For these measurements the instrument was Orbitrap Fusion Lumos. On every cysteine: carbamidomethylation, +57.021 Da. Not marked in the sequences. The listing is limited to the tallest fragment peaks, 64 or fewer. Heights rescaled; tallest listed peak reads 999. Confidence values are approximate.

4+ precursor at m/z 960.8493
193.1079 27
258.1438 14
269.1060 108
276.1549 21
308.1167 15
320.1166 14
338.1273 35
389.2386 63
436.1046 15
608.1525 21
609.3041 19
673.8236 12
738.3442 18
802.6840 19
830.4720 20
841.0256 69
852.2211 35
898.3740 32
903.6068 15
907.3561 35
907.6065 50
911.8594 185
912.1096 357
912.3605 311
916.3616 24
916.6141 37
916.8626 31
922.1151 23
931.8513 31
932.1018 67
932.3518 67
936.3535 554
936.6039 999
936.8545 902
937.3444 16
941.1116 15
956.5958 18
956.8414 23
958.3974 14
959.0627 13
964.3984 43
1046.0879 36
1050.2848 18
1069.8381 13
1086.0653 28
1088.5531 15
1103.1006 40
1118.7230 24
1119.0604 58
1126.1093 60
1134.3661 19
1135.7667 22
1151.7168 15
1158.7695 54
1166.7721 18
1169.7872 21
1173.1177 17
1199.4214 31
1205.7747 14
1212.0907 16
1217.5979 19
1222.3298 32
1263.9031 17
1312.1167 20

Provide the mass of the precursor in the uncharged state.
Mass (neutral) 3839.368 Da, computed as (m/z − 1.00728) × 4.

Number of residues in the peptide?
Residue count: 31.

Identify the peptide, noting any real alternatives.
HMS[Phospho]GDEDES[Phospho]GDDREEEEEEEEEEEGRLDLEK [0.99]

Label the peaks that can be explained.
[(258.1438, "y2-H2O"), (269.1060, "b2"), (276.1549, "y2"), (338.1273, "b3-H3PO4"), (389.2386, "y3"), (436.1046, "b3"), (608.1525, "b5"), (609.3041, "y10 2+"), (673.8236, "y11 2+"), (738.3442, "y12 2+"), (802.6840, "y19 3+"), (830.4720, "y7"), (841.0256, "y20 3+"), (852.2211, "b7"), (898.3740, "y22 3+"), (936.3535, "prec-H3PO4 4+"), (936.6039, "prec-H3PO4 4+ isotope"), (936.8545, "prec-H3PO4 4+ 2nd isotope"), (956.5958, "prec-NH3 4+"), (956.8414, "prec-NH3 4+ isotope"), (1050.2848, "b9-H3PO4"), (1069.8381, "b18-H3PO4 2+"), (1088.5531, "y9"), (1134.3661, "b19-H3PO4 2+"), (1135.7667, "y28 3+"), (1217.5979, "y10"), (1222.3298, "b11-H3PO4")]

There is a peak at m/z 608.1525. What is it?
At m/z 608.1525: b5, corresponding to the first 5 residues (HMSGD), charge 1+.

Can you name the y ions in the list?
y2, y3, y7, y9, y10, y11, y12, y19, y20, y22 and y28.